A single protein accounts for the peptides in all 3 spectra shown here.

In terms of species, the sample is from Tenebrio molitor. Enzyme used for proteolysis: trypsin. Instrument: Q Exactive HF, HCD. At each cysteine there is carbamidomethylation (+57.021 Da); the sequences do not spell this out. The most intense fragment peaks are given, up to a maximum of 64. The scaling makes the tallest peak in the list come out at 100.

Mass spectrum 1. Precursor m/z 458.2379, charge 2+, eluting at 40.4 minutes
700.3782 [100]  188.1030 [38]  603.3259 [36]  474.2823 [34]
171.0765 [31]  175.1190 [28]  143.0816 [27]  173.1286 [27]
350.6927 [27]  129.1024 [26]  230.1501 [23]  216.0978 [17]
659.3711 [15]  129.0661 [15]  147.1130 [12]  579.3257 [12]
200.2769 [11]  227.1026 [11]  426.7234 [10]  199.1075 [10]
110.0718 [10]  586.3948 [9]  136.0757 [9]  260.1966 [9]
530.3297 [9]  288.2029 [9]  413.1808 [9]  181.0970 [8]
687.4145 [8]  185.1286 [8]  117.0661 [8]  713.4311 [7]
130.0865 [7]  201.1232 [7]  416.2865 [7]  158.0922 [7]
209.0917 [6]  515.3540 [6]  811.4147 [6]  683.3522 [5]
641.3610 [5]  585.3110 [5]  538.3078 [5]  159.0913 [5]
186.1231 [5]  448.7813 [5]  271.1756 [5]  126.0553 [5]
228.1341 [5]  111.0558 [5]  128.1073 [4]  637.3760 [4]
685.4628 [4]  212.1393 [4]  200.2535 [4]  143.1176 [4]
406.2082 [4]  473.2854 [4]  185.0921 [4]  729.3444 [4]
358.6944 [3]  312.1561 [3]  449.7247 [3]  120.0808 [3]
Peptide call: NTPEWIR
How sure: high
Other contenders: none
Ions assigned:
- y1 +R, 175.1190
- y2 +I, 288.2029
- y3 +W, 474.2823
- y4 +E, 603.3259
- y5 +P, 700.3782
- y5(2+), 350.6927
- b2 +NT, 216.0978
- y1-17, 158.0922
- y2-17, 271.1756
- y4-18, 585.3110
- y5-17, 683.3522
- a2, 188.1030
- p-17(2+), 449.7247
- TP-18 internal, 181.0970
- TP internal, 199.1075
- PE-18 internal, 209.0917
- PE internal, 227.1026
- PEW internal, 413.1808
- imm(W), 159.0913

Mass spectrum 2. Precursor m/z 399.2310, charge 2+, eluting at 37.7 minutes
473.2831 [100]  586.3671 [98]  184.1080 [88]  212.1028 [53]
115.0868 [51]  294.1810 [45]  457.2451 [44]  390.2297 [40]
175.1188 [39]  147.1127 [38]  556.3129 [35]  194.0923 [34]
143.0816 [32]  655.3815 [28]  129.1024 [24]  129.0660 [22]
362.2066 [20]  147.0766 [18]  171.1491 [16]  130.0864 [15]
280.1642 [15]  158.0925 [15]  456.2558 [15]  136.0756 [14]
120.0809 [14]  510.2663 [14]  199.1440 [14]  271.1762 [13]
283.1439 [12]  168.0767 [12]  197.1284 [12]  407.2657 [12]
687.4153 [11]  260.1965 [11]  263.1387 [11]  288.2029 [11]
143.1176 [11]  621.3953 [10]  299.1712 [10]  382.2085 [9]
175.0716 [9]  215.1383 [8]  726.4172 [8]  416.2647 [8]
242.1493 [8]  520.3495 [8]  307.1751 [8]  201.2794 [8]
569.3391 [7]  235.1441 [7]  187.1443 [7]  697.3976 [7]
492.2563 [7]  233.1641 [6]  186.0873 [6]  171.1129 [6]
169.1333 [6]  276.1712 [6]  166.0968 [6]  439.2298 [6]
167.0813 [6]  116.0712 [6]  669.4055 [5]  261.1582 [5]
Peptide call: AAVVYFK
How sure: high
Other contenders: none
Ions assigned:
- y1 +K, 147.1127
- y2 +F, 294.1810
- y3 +Y, 457.2451
- y4 +V, 556.3129
- y5 +V, 655.3815
- y6 +A, 726.4172
- b2 +AA, 143.0816
- b3 +V, 242.1493
- y1-18, 129.1024
- y1-17, 130.0864
- y2-18, 276.1712
- a2, 115.0868
- p-18(2+), 390.2297
- VVY internal, 362.2066
- imm(F), 120.0809
- imm(Y), 136.0756

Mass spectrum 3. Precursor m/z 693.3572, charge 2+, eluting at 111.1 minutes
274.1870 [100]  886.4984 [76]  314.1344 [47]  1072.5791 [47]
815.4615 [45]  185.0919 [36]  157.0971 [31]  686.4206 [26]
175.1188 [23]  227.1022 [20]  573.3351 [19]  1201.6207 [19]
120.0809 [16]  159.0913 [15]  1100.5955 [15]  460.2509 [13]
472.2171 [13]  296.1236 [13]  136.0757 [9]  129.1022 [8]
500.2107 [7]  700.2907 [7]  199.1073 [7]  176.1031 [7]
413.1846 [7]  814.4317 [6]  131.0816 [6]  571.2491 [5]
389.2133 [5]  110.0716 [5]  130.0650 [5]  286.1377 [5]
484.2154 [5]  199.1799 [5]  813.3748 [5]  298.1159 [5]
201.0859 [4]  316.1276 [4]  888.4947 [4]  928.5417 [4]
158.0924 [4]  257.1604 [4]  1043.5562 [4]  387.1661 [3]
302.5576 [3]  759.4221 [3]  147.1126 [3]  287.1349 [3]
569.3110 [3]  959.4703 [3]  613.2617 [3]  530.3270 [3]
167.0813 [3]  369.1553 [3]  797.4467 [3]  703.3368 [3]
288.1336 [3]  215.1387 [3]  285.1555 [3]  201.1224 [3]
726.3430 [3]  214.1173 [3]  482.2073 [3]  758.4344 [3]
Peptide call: SPEWAELIADVR
How sure: high
Other contenders: none
Ions assigned:
- y1 +R, 175.1188
- y2 +V, 274.1870
- y3 +D, 389.2133
- y4 +A, 460.2509
- y5 +I, 573.3351
- y6 +L, 686.4206
- y7 +E, 815.4615
- y8 +A, 886.4984
- y9 +W, 1072.5791
- y10 +E, 1201.6207
- b2 +SP, 185.0919
- b3 +E, 314.1344
- b4 +W, 500.2107
- b5 +A, 571.2491
- b6 +E, 700.2907
- b7 +L, 813.3748
- y1-17, 158.0924
- y2-17, 257.1604
- y7-18, 797.4467
- b2-18, 167.0813
- b3-18, 296.1236
- b4-18, 482.2073
- a2, 157.0971
- a3, 286.1377
- a4, 472.2171
- PE-28 internal, 199.1073
- AE internal, 201.0859
- PE internal, 227.1022
- EW-28 internal, 288.1336
- EW-18 internal, 298.1159
- EW internal, 316.1276
- EWA-18 internal, 369.1553
- EWA internal, 387.1661
- PEW internal, 413.1846
- PEWA internal, 484.2154
- PEWAE internal, 613.2617
- PEWAEL internal, 726.3430
- imm(W), 159.0913

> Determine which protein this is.
Uncharacterized protein (GEV33_006484, A0A8J6LE66).